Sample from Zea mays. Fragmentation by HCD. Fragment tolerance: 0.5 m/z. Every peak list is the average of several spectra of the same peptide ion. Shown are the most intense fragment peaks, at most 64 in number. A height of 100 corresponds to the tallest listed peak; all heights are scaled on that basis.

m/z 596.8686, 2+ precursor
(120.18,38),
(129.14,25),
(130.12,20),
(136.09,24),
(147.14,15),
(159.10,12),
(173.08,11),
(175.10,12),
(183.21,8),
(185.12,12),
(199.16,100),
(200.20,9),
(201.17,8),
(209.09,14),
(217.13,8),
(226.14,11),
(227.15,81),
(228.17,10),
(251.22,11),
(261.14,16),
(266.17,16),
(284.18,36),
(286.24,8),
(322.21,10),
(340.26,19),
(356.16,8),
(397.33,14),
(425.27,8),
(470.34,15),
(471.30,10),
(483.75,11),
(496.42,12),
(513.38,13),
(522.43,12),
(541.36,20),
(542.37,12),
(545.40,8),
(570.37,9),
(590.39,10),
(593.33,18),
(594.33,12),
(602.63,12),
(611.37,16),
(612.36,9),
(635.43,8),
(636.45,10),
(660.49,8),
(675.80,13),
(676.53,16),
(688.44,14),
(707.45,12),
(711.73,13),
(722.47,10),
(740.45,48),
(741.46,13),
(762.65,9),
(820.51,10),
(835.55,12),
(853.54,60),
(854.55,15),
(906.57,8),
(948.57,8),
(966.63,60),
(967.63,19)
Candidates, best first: {"LLLLEDVLHK": "confident"}
Modified residues: none; Elemental formula: C56H97N13O15; Matched intensity: 54%; Residues the ladder does not order: none
Fragment ions: y1 (147.14); y2 (284.18); y3 (397.33); y4 (496.42); y5 (611.37); y6 (740.45); y7 (853.54); y8 (966.63); b2 (227.15); b3 (340.26); y1-H2O (129.14); y2-H2O (266.17); y5-H2O (593.33); y8-H2O (948.57); b2-H2O (209.09); b3-H2O (322.21); a2 (199.16); a4 (425.27); y6+i (741.46); y7+i (854.55); y8+i (967.63)